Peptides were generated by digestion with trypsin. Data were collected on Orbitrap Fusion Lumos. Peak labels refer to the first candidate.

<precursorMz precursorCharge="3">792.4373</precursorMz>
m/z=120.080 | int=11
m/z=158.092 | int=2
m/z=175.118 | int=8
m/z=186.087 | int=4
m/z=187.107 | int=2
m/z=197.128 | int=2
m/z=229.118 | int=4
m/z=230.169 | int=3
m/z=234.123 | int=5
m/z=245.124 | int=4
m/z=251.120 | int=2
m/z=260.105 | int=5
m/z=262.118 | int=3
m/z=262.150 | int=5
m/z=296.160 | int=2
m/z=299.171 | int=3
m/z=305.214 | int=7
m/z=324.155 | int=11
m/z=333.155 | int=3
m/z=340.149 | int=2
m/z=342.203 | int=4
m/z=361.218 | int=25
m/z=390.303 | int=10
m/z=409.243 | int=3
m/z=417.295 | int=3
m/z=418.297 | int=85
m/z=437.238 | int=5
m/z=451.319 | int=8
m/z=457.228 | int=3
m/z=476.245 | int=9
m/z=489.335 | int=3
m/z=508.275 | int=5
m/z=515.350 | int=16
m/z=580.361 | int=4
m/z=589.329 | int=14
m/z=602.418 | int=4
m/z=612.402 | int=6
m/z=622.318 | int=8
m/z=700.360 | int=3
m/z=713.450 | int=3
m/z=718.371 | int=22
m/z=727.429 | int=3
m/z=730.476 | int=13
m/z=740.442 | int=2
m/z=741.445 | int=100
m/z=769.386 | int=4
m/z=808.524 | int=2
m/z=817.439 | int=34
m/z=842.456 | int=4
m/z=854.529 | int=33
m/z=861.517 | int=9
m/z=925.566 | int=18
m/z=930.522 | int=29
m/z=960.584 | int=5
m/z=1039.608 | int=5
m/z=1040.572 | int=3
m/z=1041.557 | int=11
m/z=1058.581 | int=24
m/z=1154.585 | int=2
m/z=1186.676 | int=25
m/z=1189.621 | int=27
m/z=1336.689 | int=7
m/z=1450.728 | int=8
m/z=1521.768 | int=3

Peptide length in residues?
18 residues in total.

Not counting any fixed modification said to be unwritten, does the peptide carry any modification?
Yes, namely a TMTpro tag on the N-terminus.

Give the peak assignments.
175.118: y1 +R, 262.150: y2 +S, 361.218: y3 +V, 476.245: y4 +D, 589.329: y5 +L, 718.371: y6 +E, 817.439: y7 +V, 930.522: y8 +L, 1058.581: y9 +Q, 1189.621: y10 +M, 1336.689: y11 +F, 1450.728: y12 +N, 1521.768: y13 +A, 418.297: b1 +(tmtpro)-L, 515.350: b2 +P, 612.402: b3 +P, 741.445: b4 +E, 854.529: b5 +I, 925.566: b6 +A, 1039.608: b7 +N, 1186.676: b8 +F, 158.092: y1-17, 245.124: y2-17, 700.360: y6-18, 1040.572: y9-18, 1041.557: y9-17, 390.303: a1, 713.450: a4, 186.087: internal AN, 187.107: internal VS, 229.118: internal VE, 234.123: internal NF-28, 260.105: internal MQ, 262.118: internal NF, 299.171: internal IAN, 324.155: internal PPE, 333.155: internal ANF, 342.203: internal LVE, 437.238: internal PPEI, 457.228: internal VELD, 508.275: internal PPEIA, 622.318: internal PPEIAN, 120.080: immonium F, 305.214: tag ion

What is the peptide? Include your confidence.
(tmtpro)-LPPEIANFMQLVELDVSR
Estimated probability: 0.99
Looks chimeric with: (tmtpro)-ALLQMVQQFAVDFEK(tmtpro) [z=3] - 451.319: y1, 489.335: b2, 580.361: y2, 602.418: b3, 727.429: y3, 730.476: b4, 842.456: y4, 861.517: b5, 960.584: b6